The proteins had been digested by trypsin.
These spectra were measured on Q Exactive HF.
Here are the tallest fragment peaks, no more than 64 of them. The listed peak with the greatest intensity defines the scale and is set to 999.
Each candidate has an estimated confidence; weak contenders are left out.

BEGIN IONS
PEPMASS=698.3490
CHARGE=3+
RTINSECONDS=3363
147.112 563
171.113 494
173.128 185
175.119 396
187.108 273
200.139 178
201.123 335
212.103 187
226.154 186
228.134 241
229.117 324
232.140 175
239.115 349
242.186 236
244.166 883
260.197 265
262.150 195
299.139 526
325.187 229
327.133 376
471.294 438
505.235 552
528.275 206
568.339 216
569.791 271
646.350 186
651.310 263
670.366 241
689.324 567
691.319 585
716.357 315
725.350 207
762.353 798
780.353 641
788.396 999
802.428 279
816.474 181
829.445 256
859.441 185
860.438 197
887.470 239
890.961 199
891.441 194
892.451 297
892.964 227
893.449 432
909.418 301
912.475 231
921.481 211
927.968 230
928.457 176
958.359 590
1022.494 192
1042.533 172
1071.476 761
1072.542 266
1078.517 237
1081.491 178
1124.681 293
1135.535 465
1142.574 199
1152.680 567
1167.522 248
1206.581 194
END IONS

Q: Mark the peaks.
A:
y1: 175.12
internal VAG: 228.13
y2: 262.15
y5: 651.31
b6: 689.32
y6-CH4SO: 716.36
y6-H2O: 762.35
y6: 780.35
b7: 788.40
y7-CH4SO: 829.45
b8: 887.47
y7: 893.45
b11: 1072.54
y10: 1078.52
y11: 1135.54
y12-CH4SO: 1142.57
y12: 1206.58

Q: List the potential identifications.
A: M[Oxidation]IKNDAVVAGGGAIEM[Oxidation]ELSR, very strong

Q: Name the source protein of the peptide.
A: T-complex protein 1 subunit eta (A0A7M6UCQ1), residues 398 to 417.

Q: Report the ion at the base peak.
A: m/z 788.396 is identified as b7, representing the first 7 residues (MIKNDAV), charge 1+.

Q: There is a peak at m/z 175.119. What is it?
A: The peak at m/z 175.119 belongs to y1, i.e. the last residue (R), charge 1+.